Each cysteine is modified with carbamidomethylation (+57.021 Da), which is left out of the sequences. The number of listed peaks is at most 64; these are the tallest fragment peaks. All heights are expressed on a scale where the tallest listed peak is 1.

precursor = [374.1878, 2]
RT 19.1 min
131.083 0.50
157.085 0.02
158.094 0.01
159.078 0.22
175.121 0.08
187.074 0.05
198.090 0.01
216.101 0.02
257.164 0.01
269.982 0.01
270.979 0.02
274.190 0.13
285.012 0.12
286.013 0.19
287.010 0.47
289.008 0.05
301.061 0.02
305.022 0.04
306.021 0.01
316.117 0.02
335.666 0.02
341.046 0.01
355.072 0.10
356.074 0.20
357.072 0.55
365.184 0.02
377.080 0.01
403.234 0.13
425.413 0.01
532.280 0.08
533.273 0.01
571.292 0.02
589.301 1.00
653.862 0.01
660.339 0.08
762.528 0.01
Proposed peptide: SAGEEVR (0.99)
Modified residues: none; Bonds covered: 6 of 6; Order taken from the database: none
Annotation:
131.083 0.50 a2
157.085 0.02 n/a
158.094 0.01 y1-NH3
159.078 0.22 b2
175.121 0.08 y1
187.074 0.05 GE internal
198.090 0.01 b3-H2O
216.101 0.02 b3
257.164 0.01 y2-NH3
269.982 0.01 n/a
270.979 0.02 n/a
274.190 0.13 y2
285.012 0.12 n/a
286.013 0.19 n/a
287.010 0.47 n/a
289.008 0.05 n/a
301.061 0.02 n/a
305.022 0.04 n/a
306.021 0.01 n/a
316.117 0.02 GEE internal
335.666 0.02 n/a
341.046 0.01 n/a
355.072 0.10 n/a
356.074 0.20 n/a
357.072 0.55 n/a
365.184 0.02 precursor-H2O++
377.080 0.01 n/a
403.234 0.13 y3
425.413 0.01 n/a
532.280 0.08 y4
533.273 0.01 n/a
571.292 0.02 y5-H2O
589.301 1.00 y5
653.862 0.01 n/a
660.339 0.08 y6
762.528 0.01 n/a

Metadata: The analysed material came from Homo sapiens. The digesting enzyme was trypsin. Peptides were fragmented with HCD.